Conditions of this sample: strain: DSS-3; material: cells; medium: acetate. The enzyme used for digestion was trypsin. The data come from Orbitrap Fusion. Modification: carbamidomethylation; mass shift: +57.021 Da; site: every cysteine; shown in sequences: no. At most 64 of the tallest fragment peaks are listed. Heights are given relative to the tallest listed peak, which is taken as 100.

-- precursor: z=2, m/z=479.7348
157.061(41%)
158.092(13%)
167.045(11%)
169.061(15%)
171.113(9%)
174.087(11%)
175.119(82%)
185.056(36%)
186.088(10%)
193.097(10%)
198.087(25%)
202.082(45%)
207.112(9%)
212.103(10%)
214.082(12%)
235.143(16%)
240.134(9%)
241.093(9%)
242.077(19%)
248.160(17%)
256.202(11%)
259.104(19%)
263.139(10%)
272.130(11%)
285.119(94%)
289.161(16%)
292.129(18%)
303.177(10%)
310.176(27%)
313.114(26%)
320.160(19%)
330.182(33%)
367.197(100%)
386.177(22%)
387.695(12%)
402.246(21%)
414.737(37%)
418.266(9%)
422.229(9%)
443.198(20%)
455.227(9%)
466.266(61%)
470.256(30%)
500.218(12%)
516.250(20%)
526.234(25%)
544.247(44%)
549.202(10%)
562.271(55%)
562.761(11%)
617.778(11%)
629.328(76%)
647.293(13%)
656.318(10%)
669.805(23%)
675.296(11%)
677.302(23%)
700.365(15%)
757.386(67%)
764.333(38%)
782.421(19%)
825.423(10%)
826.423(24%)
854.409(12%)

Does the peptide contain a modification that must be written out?
No modifications to list.

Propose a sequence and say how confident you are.
SNGAYVGYK, firm

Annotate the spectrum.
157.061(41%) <unassigned>
158.092(13%) <unassigned>
167.045(11%) <unassigned>
169.061(15%) <unassigned>
171.113(9%) <unassigned>
174.087(11%) <a2>
175.119(82%) <unassigned>
185.056(36%) <b2-NH3>
186.088(10%) <unassigned>
193.097(10%) <unassigned>
198.087(25%) <unassigned>
202.082(45%) <b2>
207.112(9%) <unassigned>
212.103(10%) <unassigned>
214.082(12%) <unassigned>
235.143(16%) <unassigned>
240.134(9%) <unassigned>
241.093(9%) <b3-H2O>
242.077(19%) <b3-NH3>
248.160(17%) <unassigned>
256.202(11%) <unassigned>
259.104(19%) <b3>
263.139(10%) <unassigned>
272.130(11%) <unassigned>
285.119(94%) <unassigned>
289.161(16%) <unassigned>
292.129(18%) <int. GAY>
303.177(10%) <unassigned>
310.176(27%) <y2>
313.114(26%) <b4-NH3>
320.160(19%) <int. YVG>
330.182(33%) <unassigned>
367.197(100%) <y3>
386.177(22%) <unassigned>
387.695(12%) <unassigned>
402.246(21%) <unassigned>
414.737(37%) <unassigned>
418.266(9%) <unassigned>
422.229(9%) <unassigned>
443.198(20%) <unassigned>
455.227(9%) <unassigned>
466.266(61%) <y4>
470.256(30%) <unassigned>
500.218(12%) <unassigned>
516.250(20%) <unassigned>
526.234(25%) <unassigned>
544.247(44%) <unassigned>
549.202(10%) <unassigned>
562.271(55%) <unassigned>
562.761(11%) <unassigned>
617.778(11%) <unassigned>
629.328(76%) <y5>
647.293(13%) <unassigned>
656.318(10%) <unassigned>
669.805(23%) <unassigned>
675.296(11%) <unassigned>
677.302(23%) <unassigned>
700.365(15%) <y6>
757.386(67%) <y7>
764.333(38%) <unassigned>
782.421(19%) <unassigned>
825.423(10%) <unassigned>
826.423(24%) <unassigned>
854.409(12%) <y8-NH3>
Likely interfering peptide: RNDGTMSDCLNR, charge 3, m/z 480.21; its peaks: y1 175.119, y2 289.161, b3 386.177, y3 402.246, b4 443.198, b5 544.247, y5 677.302, y6 764.333